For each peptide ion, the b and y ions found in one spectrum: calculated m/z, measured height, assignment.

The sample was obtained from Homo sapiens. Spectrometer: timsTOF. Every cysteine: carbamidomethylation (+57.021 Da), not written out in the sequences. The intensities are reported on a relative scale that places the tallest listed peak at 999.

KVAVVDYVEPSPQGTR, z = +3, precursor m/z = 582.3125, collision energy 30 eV
333.188	833	y3
371.696	999	y7²⁺
502.277	741	b9²⁺
558.299	636	y5
612.372	833	b6
645.331	560	y6
742.384	810	y7
775.435	659	b7
871.427	454	y8
874.503	598	b8
1003.546	394	b9
1187.631	605	b11

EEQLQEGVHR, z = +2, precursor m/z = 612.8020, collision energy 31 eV
259.092	686	b2
312.178	440	y2
387.151	711	b3
411.246	601	y3
468.268	356	y4
500.235	847	b4
597.310	542	y5
628.294	999	b5
725.369	830	y6
757.336	474	b6
838.453	719	y7
966.512	601	y8
1050.485	508	b9

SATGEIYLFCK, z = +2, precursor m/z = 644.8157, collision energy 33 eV
307.143	408	y2
317.146	598	b4
446.188	686	b5
454.212	449	y3
559.272	455	b6
567.296	883	y4
722.336	313	b7
730.359	979	y5
843.443	204	y6
972.486	333	y7
1029.507	999	y8
1130.555	170	y9

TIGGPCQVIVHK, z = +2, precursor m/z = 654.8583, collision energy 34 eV
215.139	884	b2
272.160	734	b3
284.172	699	y2
329.182	318	b4
383.240	645	y3
496.324	796	y4
595.393	707	y5
723.451	398	y6
813.392	460	b8
883.482	566	y7
926.476	919	b9
980.535	610	y8
1037.556	310	y9
1094.578	999	y10
1162.604	345	b11

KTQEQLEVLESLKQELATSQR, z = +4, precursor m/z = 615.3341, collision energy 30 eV
303.178	621	y2
390.210	740	y3
478.756	570	b8²⁺
491.257	370	y4
530.791	592	y9²⁺
562.294	533	y5
587.333	363	y10²⁺
615.310	584	b5
630.849	607	y11²⁺
675.378	311	y6
695.370	444	y12²⁺
728.394	777	b6
751.912	599	y13²⁺
801.446	873	y14²⁺
804.421	681	y7
857.436	414	b7
892.475	259	b15²⁺
932.480	548	y8
949.017	792	b16²⁺
956.505	999	b8

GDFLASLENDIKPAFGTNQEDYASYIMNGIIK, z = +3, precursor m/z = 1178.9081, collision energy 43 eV
260.197	340	y2
373.281	589	y3
430.302	333	y4
433.208	307	b4
504.245	468	b5
591.277	538	b6
636.836	999	y11²⁺
675.386	551	y6
704.361	493	b7
788.470	455	y7
833.404	493	b8
879.922	333	y15²⁺
930.446	423	y16²⁺
947.447	307	b9
951.533	365	y8
958.957	493	y17²⁺
1009.995	295	b19²⁺
1038.565	237	y9
1062.474	455	b10
1074.516	384	b20²⁺
1109.602	237	y10
1116.536	762	y20²⁺
1132.029	295	b21²⁺
1175.558	544	b11
1180.583	775	y21²⁺
1213.561	480	b22²⁺
1237.125	250	y22²⁺
1249.079	493	b23²⁺
1272.666	237	y11
1292.596	519	b24²⁺
1303.653	743	b12
1351.660	359	y24²⁺
1374.127	243	b25²⁺
1387.693	224	y12
1416.181	320	y25²⁺
1472.724	327	y26²⁺
1516.240	333	y27²⁺
1516.735	538	y13
1551.758	557	y28²⁺
1553.211	602	b28²⁺

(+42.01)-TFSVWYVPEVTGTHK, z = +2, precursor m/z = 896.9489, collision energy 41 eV
378.166	717	b3
385.219	236	y3
442.241	522	y4
477.234	901	b4
543.289	589	y5
642.357	369	y6
663.314	507	b5
826.377	307	b6
868.452	999	y8
925.445	389	b7
967.521	328	y9
1130.584	620	y10
1316.663	149	y11
1351.657	133	b11
1415.732	149	y12
1502.764	384	y13

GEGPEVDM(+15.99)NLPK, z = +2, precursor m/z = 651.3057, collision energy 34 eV
341.146	311	b4
470.188	856	b5
471.293	596	y4
618.328	781	y5
733.355	999	y6
832.423	814	y7
961.466	336	y8
1058.519	688	y9
1115.540	604	y10